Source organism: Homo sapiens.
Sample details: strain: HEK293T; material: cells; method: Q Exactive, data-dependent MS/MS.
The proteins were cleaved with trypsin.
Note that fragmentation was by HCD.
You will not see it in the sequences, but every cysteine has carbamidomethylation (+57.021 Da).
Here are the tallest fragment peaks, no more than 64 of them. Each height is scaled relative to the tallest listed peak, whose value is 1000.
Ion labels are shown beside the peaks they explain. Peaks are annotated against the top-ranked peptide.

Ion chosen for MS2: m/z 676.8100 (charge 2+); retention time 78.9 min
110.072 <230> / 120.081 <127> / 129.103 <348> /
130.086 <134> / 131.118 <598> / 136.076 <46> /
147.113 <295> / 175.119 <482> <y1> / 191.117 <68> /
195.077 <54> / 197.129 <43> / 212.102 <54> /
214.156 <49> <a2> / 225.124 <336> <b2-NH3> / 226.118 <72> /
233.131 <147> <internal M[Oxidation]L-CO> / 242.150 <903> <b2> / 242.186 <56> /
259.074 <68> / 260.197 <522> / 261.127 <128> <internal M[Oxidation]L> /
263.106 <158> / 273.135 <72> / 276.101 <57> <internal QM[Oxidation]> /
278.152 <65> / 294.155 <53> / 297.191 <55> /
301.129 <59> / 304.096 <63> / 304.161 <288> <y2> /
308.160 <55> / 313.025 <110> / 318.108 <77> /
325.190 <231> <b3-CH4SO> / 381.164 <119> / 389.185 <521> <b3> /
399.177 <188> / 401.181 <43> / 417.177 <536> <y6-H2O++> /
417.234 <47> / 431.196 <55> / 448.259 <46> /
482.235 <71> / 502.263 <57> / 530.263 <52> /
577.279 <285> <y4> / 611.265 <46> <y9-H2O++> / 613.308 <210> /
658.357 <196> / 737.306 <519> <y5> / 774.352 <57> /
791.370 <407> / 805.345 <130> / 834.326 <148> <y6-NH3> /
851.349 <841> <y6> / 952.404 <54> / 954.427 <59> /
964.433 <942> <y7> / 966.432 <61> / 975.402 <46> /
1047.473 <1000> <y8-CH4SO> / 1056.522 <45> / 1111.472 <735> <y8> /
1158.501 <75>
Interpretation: LQM[Oxidation]LNCCIER
Certainty: 99%
Other candidates: none in contention
Precursor mass error: +0.6 ppm
Backbone bonds with an ion: 7 of 9
Species: Homo sapiens